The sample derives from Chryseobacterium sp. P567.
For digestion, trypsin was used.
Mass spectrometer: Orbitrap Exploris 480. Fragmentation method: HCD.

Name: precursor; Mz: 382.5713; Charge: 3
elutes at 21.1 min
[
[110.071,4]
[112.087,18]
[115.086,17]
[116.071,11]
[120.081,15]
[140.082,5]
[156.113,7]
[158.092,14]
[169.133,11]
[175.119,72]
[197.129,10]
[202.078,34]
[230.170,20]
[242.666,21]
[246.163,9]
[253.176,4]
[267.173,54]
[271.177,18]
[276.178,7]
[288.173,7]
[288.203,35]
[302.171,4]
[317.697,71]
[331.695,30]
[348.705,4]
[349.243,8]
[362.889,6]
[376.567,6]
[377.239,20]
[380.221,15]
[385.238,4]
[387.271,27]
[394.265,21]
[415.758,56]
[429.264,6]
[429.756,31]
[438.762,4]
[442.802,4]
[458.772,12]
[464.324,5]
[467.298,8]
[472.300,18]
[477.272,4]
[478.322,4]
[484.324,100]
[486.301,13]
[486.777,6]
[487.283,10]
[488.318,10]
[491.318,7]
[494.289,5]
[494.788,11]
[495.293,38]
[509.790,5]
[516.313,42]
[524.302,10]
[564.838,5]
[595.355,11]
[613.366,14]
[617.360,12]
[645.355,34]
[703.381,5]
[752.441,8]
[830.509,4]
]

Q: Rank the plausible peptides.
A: [+229.1629]-FREPVLR
Confidence in the match: firm
Alternatives: n/a

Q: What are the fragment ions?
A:
112.087,R-NH3 immonium
120.081,F immonium
158.092,y1-NH3
169.133,internal PV-CO
175.119,y1
197.129,internal PV
230.170,cleaved tag
242.666,y4++
267.173,b2++
271.177,y2-NH3
288.203,y2
331.695,b3++
349.243,a1
376.567,precursor-H2O+++
377.239,b1
380.221,b4++
385.238,y6++
387.271,y3
429.756,b5++
467.298,y4-NH3
484.324,y4
486.301,b6++
516.313,b2-NH3
595.355,y5-H2O
613.366,y5
645.355,b3-NH3
752.441,y6-NH3

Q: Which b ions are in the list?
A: b1, b2, b3, b4, b5 and b6.

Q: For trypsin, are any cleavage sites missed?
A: 1 missed: after R2.

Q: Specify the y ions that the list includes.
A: y1, y2, y3, y4, y5 and y6.